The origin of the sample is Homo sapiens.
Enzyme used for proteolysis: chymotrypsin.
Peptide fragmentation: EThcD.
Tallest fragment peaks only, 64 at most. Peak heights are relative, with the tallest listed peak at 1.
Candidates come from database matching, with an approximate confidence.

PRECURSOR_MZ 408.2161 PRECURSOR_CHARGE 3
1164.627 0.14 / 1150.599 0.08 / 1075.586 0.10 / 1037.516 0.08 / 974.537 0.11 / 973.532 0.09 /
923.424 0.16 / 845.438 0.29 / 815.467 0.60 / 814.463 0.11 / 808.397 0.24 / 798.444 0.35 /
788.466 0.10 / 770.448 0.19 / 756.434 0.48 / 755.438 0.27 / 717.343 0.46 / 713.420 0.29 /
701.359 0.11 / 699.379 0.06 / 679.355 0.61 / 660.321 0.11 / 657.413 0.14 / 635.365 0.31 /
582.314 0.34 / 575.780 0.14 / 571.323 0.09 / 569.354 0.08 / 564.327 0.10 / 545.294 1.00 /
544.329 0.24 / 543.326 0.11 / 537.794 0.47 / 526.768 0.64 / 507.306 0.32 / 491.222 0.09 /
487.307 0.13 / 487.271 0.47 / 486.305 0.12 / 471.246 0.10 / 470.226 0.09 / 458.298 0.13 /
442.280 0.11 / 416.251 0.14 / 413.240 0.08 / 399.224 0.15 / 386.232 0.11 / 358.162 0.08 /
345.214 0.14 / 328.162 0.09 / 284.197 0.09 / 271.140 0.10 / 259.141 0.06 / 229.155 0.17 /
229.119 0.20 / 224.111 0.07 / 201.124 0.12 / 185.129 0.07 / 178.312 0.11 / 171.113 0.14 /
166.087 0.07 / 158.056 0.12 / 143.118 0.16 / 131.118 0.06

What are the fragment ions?
166.087: y1, 470.226: y8²⁺, 526.768: y9²⁺, 507.306: z4, 564.327: z5, 679.355: z6, 808.397: z7, 923.424: z8, 171.113: b2, 284.197: b3, 399.224: b4, 416.251: c4, 545.294: c5, 660.321: c6, 717.343: c7, 845.438: c8, 973.532: c9, 487.271: c9²⁺, 537.794: c10²⁺, 1037.516: z9+H, 1150.599: z10+H, 143.118: a2, 201.124: int. LD-CO, 229.119: int. LD, 358.162: int. LDE, 471.246: int. LLDE, 974.537: c9 M+1

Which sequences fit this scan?
- GLLDEDGKKTF (very strong)